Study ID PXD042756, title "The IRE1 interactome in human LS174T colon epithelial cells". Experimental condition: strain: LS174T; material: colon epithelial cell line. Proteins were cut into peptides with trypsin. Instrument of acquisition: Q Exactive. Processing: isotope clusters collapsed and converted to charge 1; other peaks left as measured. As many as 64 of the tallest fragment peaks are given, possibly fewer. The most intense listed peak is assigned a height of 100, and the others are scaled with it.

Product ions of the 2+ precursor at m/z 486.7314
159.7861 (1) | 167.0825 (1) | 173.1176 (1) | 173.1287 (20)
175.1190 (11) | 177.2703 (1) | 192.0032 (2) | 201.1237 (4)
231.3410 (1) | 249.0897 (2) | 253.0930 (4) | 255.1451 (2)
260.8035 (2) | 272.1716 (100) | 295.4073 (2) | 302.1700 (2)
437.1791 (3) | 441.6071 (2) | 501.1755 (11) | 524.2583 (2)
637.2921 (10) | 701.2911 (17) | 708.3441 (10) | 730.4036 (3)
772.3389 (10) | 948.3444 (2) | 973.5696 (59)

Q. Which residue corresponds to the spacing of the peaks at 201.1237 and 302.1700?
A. With a residue mass of 101.0477, threonine (T) matches the gap of 101.0463.

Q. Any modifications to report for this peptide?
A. Yes. To report: oxidation on M4.

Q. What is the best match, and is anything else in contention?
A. TVTM[+15.9949]HDPR, probability 99%

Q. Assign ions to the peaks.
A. 173.1287 -> a2+, 175.1190 -> y1+, 201.1237 -> b2+, 249.0897 -> int TM[+15.9949], 253.0930 -> int HD, 255.1451 -> y2-NH3+, 272.1716 -> y2+, 302.1700 -> b3+, 501.1755 -> int TM[+15.9949]HD, 524.2583 -> y4+, 637.2921 -> b6-CH4SO+, 701.2911 -> b6+, 708.3441 -> y6-CH4SO+, 772.3389 -> y6+

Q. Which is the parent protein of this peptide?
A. Serine/threonine-protein kinase/endoribonuclease IRE2 (ERN2, Q76MJ5), residues 165 to 172.

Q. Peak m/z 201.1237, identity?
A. At m/z 201.1237: b2+, corresponding to the first 2 residues (TV), charge 1+.

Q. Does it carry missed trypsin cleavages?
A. Zero missed sites.

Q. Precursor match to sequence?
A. We calculate m/z 486.7320, so the error is -1.3 ppm.